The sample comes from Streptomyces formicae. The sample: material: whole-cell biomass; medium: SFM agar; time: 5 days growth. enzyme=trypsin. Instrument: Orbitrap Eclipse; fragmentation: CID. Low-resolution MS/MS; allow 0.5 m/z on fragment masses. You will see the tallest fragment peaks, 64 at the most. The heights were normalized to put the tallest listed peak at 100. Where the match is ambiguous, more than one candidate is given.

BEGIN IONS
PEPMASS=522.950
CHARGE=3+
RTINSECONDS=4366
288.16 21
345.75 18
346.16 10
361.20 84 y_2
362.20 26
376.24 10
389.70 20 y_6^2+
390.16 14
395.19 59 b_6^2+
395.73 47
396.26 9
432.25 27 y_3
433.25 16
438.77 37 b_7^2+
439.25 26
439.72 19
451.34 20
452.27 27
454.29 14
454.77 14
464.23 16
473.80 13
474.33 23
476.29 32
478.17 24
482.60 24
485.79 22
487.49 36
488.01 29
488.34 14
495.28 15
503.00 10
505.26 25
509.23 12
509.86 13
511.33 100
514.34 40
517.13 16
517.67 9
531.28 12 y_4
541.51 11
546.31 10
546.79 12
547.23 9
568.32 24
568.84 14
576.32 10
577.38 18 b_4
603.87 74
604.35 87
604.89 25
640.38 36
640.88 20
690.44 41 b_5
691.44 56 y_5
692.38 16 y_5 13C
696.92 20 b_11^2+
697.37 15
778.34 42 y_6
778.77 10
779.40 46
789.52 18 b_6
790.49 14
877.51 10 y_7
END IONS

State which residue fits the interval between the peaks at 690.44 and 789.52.
The separation is 99.08, consistent with valine (V) at residue mass 99.07.

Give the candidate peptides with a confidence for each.
(+304.21)-GASGLVSC(+57.02)VAWR
Conf.: very strong, 99%

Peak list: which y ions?
y2, y3, y4, y5, y6 and y7.

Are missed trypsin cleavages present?
There are none.

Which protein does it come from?
Glycerol kinase (KY5_7303, A0A291QKV0), residues 272 to 283.